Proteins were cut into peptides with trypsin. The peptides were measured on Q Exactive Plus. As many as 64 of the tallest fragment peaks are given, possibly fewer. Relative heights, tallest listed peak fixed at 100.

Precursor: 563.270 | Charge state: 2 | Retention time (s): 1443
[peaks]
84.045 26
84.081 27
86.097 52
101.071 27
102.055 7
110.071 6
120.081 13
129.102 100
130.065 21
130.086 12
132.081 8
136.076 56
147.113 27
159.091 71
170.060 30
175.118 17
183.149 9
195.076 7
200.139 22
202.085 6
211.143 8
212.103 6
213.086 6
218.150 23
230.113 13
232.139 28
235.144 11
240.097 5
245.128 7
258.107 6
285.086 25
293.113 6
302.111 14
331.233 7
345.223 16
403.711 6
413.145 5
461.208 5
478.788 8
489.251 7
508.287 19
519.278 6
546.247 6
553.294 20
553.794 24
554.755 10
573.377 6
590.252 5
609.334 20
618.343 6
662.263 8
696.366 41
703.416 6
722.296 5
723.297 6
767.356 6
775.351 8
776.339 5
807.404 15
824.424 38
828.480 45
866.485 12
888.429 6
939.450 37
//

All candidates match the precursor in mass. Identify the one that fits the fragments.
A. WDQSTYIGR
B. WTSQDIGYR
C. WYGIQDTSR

WDQSTYIGR, candidate A. Matching b and y ions: 9 for A, 3 for B and 2 for C.

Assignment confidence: 0.99
Peak labels: y1 +R = 175.12 | y2 +G = 232.14 | y3 +I = 345.22 | y4 +Y = 508.29 | y5 +T = 609.33 | y6 +S = 696.37 | y7 +Q = 824.42 | y8 +D = 939.45 | b2 +WD = 302.11 | y7-NH3 = 807.40 | y7-H2O++ = 403.71 | b3-NH3 = 413.15 | parent-NH3++ = 554.76 | immonium Q-NH3 = 84.05 | immonium L/I = 86.10 | immonium Q = 101.07 | immonium Y = 136.08 | immonium W = 159.09